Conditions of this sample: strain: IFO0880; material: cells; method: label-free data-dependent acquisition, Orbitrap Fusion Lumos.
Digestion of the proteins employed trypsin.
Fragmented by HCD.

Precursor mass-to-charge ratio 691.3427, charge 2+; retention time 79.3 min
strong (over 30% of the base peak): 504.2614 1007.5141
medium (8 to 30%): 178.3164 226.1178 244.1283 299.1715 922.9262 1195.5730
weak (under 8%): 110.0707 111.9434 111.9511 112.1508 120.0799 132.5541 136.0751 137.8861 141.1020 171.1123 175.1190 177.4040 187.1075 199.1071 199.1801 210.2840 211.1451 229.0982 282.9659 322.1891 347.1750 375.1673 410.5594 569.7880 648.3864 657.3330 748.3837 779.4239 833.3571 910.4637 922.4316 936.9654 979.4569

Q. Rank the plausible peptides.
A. VSGMPMMQVVFR
Estimated confidence: high, 99%

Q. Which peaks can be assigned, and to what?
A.
120.0799 immonium F
175.1190 y1
187.1075 b2
226.1178 b3-H2O
229.0982 internal MP
244.1283 b3
322.1891 y2
347.1750 a4
375.1673 b4
504.2614 y8++
569.7880 y9++
648.3864 y5
779.4239 y6
910.4637 y7
1007.5141 y8
1195.5730 y10

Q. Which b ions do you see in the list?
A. b2, b3 and b4.

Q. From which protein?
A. Putative GGC1-protein of the mitochondrial carrier family (AAT19DRAFT_13757, A0A061BIG1, Rhodotorula toruloides), residues 45 to 56 (other genes whose proteins hold it: 1).

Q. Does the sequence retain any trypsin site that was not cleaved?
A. None were missed.